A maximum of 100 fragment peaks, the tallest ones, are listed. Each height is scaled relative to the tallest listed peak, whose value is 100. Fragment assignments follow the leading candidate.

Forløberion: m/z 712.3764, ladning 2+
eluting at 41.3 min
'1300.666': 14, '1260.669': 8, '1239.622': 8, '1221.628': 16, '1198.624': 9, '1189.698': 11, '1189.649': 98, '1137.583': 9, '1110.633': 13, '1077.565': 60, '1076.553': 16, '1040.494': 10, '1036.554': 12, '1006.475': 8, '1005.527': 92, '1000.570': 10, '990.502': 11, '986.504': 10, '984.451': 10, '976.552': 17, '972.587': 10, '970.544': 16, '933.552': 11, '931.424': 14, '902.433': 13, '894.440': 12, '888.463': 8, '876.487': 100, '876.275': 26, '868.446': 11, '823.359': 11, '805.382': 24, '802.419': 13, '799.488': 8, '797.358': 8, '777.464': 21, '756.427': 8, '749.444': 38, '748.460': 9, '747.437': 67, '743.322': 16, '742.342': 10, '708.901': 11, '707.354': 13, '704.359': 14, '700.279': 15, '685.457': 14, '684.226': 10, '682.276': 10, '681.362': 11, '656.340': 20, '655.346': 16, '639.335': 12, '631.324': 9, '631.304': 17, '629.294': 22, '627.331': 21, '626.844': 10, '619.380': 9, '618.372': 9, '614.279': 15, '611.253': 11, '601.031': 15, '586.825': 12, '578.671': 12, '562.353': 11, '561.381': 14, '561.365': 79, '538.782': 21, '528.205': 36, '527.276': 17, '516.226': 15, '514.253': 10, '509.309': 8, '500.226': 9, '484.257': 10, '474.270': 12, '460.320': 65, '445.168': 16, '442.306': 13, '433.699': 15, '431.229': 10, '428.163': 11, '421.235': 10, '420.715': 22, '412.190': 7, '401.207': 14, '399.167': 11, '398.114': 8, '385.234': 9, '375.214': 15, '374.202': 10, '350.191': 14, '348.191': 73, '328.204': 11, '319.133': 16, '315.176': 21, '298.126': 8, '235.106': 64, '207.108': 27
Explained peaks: 460.320: y4, 561.365: y5, 747.437: y6, 876.487: y7, 1005.527: y8, 1076.553: y9, 538.782: y9++, 1189.649: y10, 1260.669: y11, 235.106: b2, 348.191: b3, 442.306: y4-H2O, 586.825: y10-NH3++, 445.168: int. EEW
Call: YALAEEWTTIVK
Confidence in the match: 99%
Molecular formula: C67H102N14O20; Calculated mass: 1422.7395 Da; Explained intensity: 38%; Bonds covered: 8 of 11; Precursor neutral mass: 1422.738 Da; Residues whose order the peaks leave open: T9-K12

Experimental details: Organism(s): Caulobacter vibrioides NA1000. Washed cell pellets lysed by pressure disruption with 0.01% SDS; FASP with DTT/iodoacetamide and overnight trypsin digestion; nanoElute C18 25 cm nano-LC coupled to timsTOF Pro, DDA-PASEF, Mascot search. Experimental condition: strain: NA1000; material: whole cells. The digestion used trypsin. The measurements were made on timsTOF Pro.